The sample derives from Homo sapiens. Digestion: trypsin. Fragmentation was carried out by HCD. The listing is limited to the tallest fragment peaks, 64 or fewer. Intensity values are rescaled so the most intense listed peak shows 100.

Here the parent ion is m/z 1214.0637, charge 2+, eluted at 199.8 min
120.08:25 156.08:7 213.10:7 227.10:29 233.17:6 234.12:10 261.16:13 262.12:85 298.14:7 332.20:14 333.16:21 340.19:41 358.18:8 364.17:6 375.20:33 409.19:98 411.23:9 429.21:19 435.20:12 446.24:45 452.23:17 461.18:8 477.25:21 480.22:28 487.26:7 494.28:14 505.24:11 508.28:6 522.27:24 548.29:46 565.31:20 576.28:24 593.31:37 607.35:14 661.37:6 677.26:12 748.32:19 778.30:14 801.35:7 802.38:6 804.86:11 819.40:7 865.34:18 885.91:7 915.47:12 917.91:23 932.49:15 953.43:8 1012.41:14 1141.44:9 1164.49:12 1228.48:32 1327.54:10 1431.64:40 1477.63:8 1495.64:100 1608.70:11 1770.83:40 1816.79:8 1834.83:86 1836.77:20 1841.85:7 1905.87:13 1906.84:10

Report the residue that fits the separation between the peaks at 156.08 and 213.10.
Difference 57.02, in line with glycine (G) (residue mass 57.02).

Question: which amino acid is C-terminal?
Residue: histidine (H).

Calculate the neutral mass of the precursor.
The neutral mass is 2426.113 Da, from (m/z − 1.00728) × 2.

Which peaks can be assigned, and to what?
{"imm(F)": 120.08, "y1": 156.08, "y2": 213.10, "internal PE": 227.10, "internal FL-28": 233.17, "a2": 234.12, "internal FL": 261.16, "b2": 262.12, "internal APE": 298.14, "internal FLA": 332.20, "internal PEL": 340.19, "internal NFL": 375.20, "b3": 409.19, "internal LAPE": 411.23, "internal NFLA": 446.24, "y4": 461.18, "a4": 494.28, "b4-17": 505.24, "internal PELPA": 508.28, "b4": 522.27, "a5": 565.31, "b5-17": 576.28, "b5": 593.31, "internal PELPAV": 607.35, "y6": 677.26, "y14^2": 748.32, "y7": 778.30, "b7-17": 802.38, "y15^2": 804.86, "b7": 819.40, "y8": 865.34, "b8-17": 915.47, "y17^2": 917.91, "b8": 932.49, "y18^2": 953.43, "y9": 1012.41, "y10": 1141.44, "y11": 1228.48, "y12": 1327.54, "y14-64": 1431.64, "y14-18": 1477.63, "y14": 1495.64, "y17-64": 1770.83, "y17-18": 1816.79, "y17": 1834.83, "y18-64": 1841.85, "y18": 1905.87}

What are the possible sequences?
FNFLAPELPAVSEFSTSETM(+15.99)GH
Conf.: 99%

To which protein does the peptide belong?
Trifunctional enzyme subunit beta, mitochondrial (HADHB, P55084), residues 204 to 225.

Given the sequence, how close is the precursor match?
+1.2 ppm, based on a calculated m/z of 1214.0623.